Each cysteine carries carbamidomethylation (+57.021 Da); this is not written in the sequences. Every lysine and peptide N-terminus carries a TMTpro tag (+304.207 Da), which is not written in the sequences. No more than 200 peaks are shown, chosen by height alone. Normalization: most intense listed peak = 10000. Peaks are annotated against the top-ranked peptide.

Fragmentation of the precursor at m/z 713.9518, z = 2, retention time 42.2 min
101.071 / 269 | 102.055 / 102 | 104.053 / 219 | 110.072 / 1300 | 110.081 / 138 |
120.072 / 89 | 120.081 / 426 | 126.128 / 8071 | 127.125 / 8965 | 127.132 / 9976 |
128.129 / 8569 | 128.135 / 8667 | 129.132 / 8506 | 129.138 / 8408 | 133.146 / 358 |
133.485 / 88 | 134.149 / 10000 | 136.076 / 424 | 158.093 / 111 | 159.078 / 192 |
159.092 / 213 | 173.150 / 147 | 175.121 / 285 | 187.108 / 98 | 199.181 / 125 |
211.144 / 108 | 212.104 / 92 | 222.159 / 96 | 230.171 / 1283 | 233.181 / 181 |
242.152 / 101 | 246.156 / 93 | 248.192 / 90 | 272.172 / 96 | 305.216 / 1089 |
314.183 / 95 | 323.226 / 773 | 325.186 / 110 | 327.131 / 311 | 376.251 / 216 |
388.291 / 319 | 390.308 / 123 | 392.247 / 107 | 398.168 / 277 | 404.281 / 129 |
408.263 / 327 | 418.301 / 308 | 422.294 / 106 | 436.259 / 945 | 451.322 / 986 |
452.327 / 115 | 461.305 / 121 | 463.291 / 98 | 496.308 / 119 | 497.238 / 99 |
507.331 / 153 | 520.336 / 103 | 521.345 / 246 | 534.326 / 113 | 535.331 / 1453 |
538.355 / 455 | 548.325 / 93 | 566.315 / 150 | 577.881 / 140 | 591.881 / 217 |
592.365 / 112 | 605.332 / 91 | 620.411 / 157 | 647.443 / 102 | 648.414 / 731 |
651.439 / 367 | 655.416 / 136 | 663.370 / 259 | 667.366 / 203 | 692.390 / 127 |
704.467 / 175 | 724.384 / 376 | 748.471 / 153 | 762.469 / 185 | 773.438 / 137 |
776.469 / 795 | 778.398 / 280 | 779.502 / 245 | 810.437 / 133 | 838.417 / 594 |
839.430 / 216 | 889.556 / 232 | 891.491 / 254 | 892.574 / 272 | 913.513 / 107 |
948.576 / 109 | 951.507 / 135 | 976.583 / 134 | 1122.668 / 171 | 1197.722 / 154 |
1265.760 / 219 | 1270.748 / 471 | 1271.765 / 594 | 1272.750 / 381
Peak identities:
* 451.322 = y1
* 538.355 = y2
* 651.439 = y3
* 779.502 = y4
* 892.574 = y5
* 436.259 = b1
* 535.331 = b2
* 648.414 = b3
* 776.469 = b4
* 889.556 = b5
* 976.583 = b6
* 520.336 = y2-18
* 762.469 = y4-17
* 408.263 = a1
* 507.331 = a2
* 620.411 = a3
* 748.471 = a4
* 101.071 = Q immonium
* 104.053 = M immonium
* 305.216 = tag ion
* 126.128 = reporter ion
* 127.125 = reporter ion
* 127.132 = reporter ion
* 128.129 = reporter ion
* 128.135 = reporter ion
* 129.132 = reporter ion
* 129.138 = reporter ion
* 133.146 = reporter ion
* 134.149 = reporter ion
* 452.327 = y1 isotope
Putative peptide: MVLQLSK
Reliability: very high, 99%
Other candidates: -
Error: +1.1 ppm
Matched intensity: 84%
Cleavages seen: 6 of 6
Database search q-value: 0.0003
Protein's organism: Mus musculus
Observed mass: 1425.889 Da
Residues whose order the peaks leave open: none

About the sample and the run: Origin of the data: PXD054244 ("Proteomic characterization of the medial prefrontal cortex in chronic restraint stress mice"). Species sampled: Mus musculus. The sample: material: medial prefrontal cortex. Proteins were cut into peptides with trypsin. Tandem mass spectra were obtained on Orbitrap Fusion Lumos.